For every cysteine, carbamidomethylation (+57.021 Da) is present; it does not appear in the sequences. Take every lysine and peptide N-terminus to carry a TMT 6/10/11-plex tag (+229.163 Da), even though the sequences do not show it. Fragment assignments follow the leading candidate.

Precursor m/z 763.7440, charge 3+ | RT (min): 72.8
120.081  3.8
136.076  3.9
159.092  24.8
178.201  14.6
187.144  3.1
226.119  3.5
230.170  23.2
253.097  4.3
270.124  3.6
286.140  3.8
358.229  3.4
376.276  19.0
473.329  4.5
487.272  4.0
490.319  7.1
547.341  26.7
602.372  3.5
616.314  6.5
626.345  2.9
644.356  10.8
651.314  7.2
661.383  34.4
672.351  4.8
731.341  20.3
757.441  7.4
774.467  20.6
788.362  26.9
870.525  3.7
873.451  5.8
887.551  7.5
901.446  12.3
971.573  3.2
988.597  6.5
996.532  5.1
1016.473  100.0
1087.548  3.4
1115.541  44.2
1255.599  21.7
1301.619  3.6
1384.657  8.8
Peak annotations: imm. W = 159.09 | intact tag = 230.17 | internal DGI = 286.14 | b1 = 358.23 | y1 = 376.28 | b2 = 487.27 | y2 = 490.32 | y3 = 547.34 | b3 = 616.31 | y4-NH3 = 644.36 | y4 = 661.38 | b4 = 731.34 | y5-NH3 = 757.44 | y5 = 774.47 | b5 = 788.36 | y6-NH3 = 870.53 | a6 = 873.45 | y6 = 887.55 | b6 = 901.45 | y7-NH3 = 971.57 | y7 = 988.60 | b7 = 1016.47 | a8 = 1087.55 | b8 = 1115.54 | b9 = 1301.62 | b10-H2O = 1384.66
Sequence: QEEDGIDVWTLLNGNK
How sure: very strong, 99%
Modified residues: only the fixed ones | Chemical formula: C95[13C]8H163N23[15N]2O33 | Precursor error: +2.1 ppm | Bond coverage: 15 of 15 | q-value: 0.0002 | Source protein: Selenoprotein P (Selenop, P70274) | Organism: Mus musculus

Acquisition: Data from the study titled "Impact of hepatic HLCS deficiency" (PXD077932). Sample origin: Mus musculus. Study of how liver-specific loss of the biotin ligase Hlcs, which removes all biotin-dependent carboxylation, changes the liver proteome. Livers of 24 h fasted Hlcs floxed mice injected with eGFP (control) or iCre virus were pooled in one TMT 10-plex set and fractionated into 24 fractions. The sample: run type: fraction series; material: liver; genotype: Hlcs floxed; time: 24 h fasted; tmt mix: eGFP-injected control and iCre-injected Hlcs liver knockout; fraction: 5. Digestion enzyme: trypsin. MS2 spectra: HCD, acquired on Orbitrap Fusion Lumos.